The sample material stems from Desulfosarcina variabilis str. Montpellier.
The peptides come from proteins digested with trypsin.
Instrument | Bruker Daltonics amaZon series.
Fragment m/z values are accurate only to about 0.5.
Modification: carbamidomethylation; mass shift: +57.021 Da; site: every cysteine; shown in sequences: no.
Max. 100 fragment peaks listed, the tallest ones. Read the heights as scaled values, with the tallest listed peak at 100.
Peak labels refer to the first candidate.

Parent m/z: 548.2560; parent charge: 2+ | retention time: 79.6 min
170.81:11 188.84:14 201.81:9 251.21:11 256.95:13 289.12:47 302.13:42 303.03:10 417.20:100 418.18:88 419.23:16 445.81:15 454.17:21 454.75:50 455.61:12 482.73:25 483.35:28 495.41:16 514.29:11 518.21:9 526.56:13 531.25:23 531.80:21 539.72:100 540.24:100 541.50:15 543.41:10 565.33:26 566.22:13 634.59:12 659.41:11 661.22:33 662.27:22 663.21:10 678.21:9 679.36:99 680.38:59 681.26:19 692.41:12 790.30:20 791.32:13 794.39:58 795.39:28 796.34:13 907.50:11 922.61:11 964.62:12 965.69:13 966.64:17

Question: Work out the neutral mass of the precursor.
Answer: Taking the proton mass 1.00728 off the m/z and then multiplying by 2 gives 1094.497 Da.

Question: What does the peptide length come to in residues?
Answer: It has 9 residues.

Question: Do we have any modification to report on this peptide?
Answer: The answer is no.

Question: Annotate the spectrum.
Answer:
m/z 289.12: y2
m/z 302.13: b3
m/z 417.20: b4
m/z 482.73: y8^2+
m/z 514.29: b5-17
m/z 531.25: b5
m/z 539.72: precursor-18^2+
m/z 565.33: y4
m/z 566.22: y4 isotope
m/z 678.21: b6
m/z 679.36: y5
m/z 790.30: b7-17
m/z 791.32: b7-17 isotope
m/z 794.39: y6
m/z 795.39: y6 isotope
m/z 907.50: y7
m/z 964.62: y8

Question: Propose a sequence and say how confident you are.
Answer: MGIDNFENR - 99%